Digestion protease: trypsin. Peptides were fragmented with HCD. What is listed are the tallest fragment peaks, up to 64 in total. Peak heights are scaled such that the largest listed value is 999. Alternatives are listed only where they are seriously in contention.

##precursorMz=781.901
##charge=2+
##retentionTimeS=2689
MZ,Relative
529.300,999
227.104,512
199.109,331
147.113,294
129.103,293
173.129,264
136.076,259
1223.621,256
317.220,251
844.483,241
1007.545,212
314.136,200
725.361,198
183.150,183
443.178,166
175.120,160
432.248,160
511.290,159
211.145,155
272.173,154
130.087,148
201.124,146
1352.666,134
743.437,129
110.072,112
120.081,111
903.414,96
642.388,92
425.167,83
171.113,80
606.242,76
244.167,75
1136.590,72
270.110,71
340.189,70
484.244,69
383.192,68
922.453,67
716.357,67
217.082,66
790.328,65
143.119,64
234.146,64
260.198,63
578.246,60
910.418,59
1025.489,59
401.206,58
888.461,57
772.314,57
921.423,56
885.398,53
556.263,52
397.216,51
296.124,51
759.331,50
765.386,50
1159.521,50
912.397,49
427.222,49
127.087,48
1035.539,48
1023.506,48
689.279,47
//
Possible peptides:
1. IPESEYTTLPN(deam)GLK [99%]
Molecular formula: C70H111N15O25
Intensity explained: 72%
Precursor neutral mass: 1561.787 Da
Peak labels:
| m/z | ion |
|---|---|
| 147.113 | y1 |
| 260.198 | y2 |
| 317.220 | y3 |
| 432.248 | y4 |
| 529.300 | y5 |
| 642.388 | y6 |
| 743.437 | y7 |
| 844.483 | y8 |
| 1007.545 | y9 |
| 1136.590 | y10 |
| 1223.621 | y11 |
| 1352.666 | y12 |
| 725.361 | y13^2 |
| 211.145 | b2 |
| 340.189 | b3 |
| 427.222 | b4 |
| 556.263 | b5 |
| 921.423 | b8 |
| 129.103 | y1-18 |
| 130.087 | y1-17 |
| 716.357 | y13-18^2 |
| 903.414 | b8-18 |
| 183.150 | a2 |
| 143.119 | int GL-28 |
| 171.113 | int GL |
| 199.109 | int PE-28 |
| 217.082 | int ES |
| 227.104 | int PE |
| 270.110 | int PN(deam)G |
| 296.124 | int PES-18 |
| 314.136 | int PES |
| 383.192 | int LPN(deam)G |
| 443.178 | int PESE |
| 606.242 | int PESEY |
| 136.076 | imm(Y) |